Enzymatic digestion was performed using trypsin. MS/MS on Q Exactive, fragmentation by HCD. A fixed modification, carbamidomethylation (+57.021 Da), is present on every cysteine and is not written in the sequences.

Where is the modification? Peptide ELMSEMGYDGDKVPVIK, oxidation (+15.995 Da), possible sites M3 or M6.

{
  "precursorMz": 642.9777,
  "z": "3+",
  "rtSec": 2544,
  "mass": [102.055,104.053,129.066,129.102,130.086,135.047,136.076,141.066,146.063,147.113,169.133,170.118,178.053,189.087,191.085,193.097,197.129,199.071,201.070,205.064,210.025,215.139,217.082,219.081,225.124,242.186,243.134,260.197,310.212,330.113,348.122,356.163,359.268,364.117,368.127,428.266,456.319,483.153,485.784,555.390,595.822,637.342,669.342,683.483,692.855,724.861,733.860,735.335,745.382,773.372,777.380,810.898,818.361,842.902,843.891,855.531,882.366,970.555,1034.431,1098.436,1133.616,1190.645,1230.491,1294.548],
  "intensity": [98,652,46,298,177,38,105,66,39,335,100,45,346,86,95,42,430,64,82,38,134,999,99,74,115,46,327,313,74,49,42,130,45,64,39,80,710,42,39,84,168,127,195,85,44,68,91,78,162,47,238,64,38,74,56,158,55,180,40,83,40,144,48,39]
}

On the basis of y12++ at 669.342, y13++ at 733.860 and y14++ at 777.380, the site that fits is M6, not M3. The site is M6, and the peptide is written ELMSEM(+15.99)GYDGDKVPVIK.

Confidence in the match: 99%
Ion assignments:
y1+ +K: 147.113
y2+ +I: 260.197
y3+ +V: 359.268
y4+ +P: 456.319
y5+ +V: 555.390
y6+ +K: 683.483
y8+ +GD: 855.531
y8++: 428.266
y9+ +D: 970.555
y9++: 485.784
y10+ +Y: 1133.616
y11+ +G: 1190.645
y11++: 595.822
y12++ +M(+15.99): 669.342
y13++ +E: 733.860
y14++ +S: 777.380
y15++ +M: 842.902
b2+ +EL: 243.134
y1-H2O+: 129.102
y1-NH3+: 130.086
y2-H2O+: 242.186
y12-CH4SO++: 637.342
y13-H2O++: 724.861
y14-CH4SO++: 745.382
y15-CH4SO++: 810.898
b2-H2O+: 225.124
b3-H2O+: 356.163
a1+: 102.055
a2+: 215.139
VP-CO internal: 169.133
SE-CO internal: 189.087
MS-CO internal: 191.085
VP internal: 197.129
SE-H2O internal: 199.071
MS-H2O internal: 201.070
M(+15.99)G internal: 205.064
SE internal: 217.082
MS internal: 219.081
PVI internal: 310.212
MSE-H2O internal: 330.113
MSE internal: 348.122
SEM(+15.99) internal: 364.117
M(+15.99)GY internal: 368.127
M(+15.99)GYD internal: 483.153
imm(M): 104.053
imm(Y): 136.076